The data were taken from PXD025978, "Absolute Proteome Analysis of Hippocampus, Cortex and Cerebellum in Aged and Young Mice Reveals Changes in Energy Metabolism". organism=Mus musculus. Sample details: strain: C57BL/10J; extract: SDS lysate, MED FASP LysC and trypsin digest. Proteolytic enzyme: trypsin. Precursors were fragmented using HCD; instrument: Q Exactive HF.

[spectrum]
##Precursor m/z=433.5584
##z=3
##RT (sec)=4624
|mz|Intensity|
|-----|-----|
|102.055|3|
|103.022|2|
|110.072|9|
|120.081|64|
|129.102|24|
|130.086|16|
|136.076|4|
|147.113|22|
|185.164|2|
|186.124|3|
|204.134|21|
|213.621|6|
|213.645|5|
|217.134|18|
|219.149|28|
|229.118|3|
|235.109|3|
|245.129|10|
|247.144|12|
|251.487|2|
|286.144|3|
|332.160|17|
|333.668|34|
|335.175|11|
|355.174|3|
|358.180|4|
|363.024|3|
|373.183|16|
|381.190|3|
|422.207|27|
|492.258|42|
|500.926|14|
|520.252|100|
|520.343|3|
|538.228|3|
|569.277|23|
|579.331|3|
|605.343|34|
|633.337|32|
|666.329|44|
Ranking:
1. RESFLPFSMGK, probability 99%
Monoisotopic mass: 1297.6489 Da
Intensity explained: 84%
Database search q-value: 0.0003
Observed mass: 1297.653 Da
Assignments:
  102.06 immonium E
  120.08 immonium F
  129.10 y(1)-H2O
  130.09 y(1)-NH3
  147.11 y(1)
  186.12 y(2)-H2O
  204.13 y(2)
  217.13 int. PF-CO
  235.11 int. SF
  245.13 int. PF
  332.16 int. PFS
  333.67 y(6)^2
  335.18 y(3)
  355.17 b(3)-H2O
  373.18 b(3)
  422.21 y(4)
  492.26 a(4)
  520.25 b(4)
  569.28 y(5)
  605.34 a(5)
  633.34 b(5)
  666.33 y(6)